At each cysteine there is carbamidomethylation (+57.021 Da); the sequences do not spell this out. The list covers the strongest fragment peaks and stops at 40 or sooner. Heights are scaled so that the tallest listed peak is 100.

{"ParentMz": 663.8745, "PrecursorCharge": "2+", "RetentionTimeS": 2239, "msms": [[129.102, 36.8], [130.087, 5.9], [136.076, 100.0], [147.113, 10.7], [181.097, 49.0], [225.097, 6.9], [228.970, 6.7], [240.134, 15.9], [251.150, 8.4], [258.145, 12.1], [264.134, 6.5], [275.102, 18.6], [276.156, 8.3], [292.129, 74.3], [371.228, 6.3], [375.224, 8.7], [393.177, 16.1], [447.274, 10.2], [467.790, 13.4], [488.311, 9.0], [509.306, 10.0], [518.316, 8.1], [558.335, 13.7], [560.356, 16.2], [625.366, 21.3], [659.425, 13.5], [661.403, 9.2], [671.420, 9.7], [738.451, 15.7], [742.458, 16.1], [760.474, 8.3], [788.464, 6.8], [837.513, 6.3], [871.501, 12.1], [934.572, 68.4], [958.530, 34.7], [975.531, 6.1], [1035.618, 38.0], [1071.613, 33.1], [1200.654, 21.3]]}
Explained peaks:
129.102 → y1-H2O
130.087 → y1-NH3
136.076 → Y immonium
147.113 → y1
251.150 → int(IH)
258.145 → y2-H2O
264.134 → a2
275.102 → b2-NH3
276.156 → y2
292.129 → b2
375.224 → y3
393.177 → b3
447.274 → int(PVIH)
467.790 → y8++
488.311 → y4
509.306 → y9-H2O++
518.316 → y9++
560.356 → int(PVIHL)
625.366 → y5
659.425 → int(PVIHLV)
738.451 → y6
837.513 → y7
934.572 → y8
1035.618 → y9
Leading candidate: YQTPVIHLVEK
Assignment confidence: very high
Runners-up: none in contention
Modifications: none | Molecular formula: C62H99N15O17 | Theoretical neutral mass: 1325.7343 Da | Precursor mass error: +0.1 ppm | Observed mass: 1325.734 Da | Stretches of unproven order: Y1-Q2

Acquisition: Experimental condition: organism: Metallosphaera javensis and Candidatus Micrarchaeota ARM-1; material: whole cells; treatment: co-culture with symbiont ARM-1. The digesting enzyme was trypsin. The peptide ions were fragmented by HCD; the mass spectrometer was Orbitrap Exploris 480.